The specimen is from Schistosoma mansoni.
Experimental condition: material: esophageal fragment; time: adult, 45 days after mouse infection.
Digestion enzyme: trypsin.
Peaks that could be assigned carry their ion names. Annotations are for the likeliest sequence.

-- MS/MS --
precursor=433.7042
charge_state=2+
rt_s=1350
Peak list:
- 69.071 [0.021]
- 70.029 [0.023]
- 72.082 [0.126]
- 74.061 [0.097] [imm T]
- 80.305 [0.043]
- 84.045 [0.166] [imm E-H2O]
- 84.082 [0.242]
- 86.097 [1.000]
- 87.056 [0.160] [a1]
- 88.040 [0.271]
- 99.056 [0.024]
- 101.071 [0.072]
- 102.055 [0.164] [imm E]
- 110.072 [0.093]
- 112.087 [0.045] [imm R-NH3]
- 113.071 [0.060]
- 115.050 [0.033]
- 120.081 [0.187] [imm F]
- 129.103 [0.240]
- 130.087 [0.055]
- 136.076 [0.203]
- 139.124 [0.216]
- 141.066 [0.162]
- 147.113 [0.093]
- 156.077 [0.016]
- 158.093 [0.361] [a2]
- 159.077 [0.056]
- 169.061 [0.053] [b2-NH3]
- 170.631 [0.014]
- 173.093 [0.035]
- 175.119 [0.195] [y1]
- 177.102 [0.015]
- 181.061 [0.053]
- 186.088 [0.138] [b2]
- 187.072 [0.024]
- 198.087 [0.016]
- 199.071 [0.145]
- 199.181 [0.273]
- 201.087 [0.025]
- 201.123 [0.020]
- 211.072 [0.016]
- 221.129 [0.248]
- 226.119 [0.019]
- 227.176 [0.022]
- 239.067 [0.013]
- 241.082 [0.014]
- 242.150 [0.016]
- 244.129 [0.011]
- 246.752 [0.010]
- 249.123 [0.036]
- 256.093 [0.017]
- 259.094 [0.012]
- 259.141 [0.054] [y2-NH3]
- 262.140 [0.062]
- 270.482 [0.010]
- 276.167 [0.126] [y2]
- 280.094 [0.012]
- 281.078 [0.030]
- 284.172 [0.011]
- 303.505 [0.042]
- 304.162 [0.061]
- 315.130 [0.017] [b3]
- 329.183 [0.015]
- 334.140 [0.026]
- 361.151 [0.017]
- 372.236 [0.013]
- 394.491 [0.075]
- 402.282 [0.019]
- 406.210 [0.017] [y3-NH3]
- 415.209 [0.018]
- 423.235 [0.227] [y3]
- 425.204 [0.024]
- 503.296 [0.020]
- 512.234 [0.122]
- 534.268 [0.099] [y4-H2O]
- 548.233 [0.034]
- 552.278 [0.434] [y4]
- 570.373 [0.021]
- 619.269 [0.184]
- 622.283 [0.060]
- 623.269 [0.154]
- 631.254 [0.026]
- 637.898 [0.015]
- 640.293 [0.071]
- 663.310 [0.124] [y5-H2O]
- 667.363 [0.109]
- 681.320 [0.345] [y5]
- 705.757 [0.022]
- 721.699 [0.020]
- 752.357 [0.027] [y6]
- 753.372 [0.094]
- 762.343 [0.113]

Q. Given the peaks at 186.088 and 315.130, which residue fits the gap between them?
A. The spacing comes out at 129.042. That corresponds to glutamate (E), residue mass 129.043.

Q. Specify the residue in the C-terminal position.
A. Arginine, written R.

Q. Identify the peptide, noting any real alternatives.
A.
1. NAEEFTR - 0.99